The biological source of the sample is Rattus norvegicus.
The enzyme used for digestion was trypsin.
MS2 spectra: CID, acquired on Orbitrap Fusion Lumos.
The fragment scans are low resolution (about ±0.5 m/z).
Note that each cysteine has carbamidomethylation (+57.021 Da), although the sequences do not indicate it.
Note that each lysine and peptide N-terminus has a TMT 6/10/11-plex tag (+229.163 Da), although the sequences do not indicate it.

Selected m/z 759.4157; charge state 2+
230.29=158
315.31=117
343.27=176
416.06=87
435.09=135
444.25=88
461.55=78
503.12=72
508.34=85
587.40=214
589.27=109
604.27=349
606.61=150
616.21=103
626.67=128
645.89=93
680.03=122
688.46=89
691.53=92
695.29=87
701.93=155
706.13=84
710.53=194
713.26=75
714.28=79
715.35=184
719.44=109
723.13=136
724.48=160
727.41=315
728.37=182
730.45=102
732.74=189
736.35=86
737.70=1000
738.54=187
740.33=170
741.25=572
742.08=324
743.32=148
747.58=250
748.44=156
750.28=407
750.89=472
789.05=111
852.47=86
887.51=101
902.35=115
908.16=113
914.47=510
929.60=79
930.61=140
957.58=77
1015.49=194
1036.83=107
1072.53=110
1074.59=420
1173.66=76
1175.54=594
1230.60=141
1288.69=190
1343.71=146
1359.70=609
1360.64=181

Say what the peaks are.
- y11, 1175.54
- y9, 914.47
- y10, 1074.59
- p-H2O²⁺, 750.28
- b3, 604.27
- b7, 1015.49
- b1, 343.27
- b11, 1343.71
- b10, 1230.60
- a1, 315.31
- b6, 902.35
- b8, 1072.53
- y6, 616.21
- y7, 730.45
- b2, 444.25
- b9, 1173.66
- y7-NH3, 713.26
- y5, 503.12

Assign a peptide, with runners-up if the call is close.
1. LTCPSNLGTGLR 0.99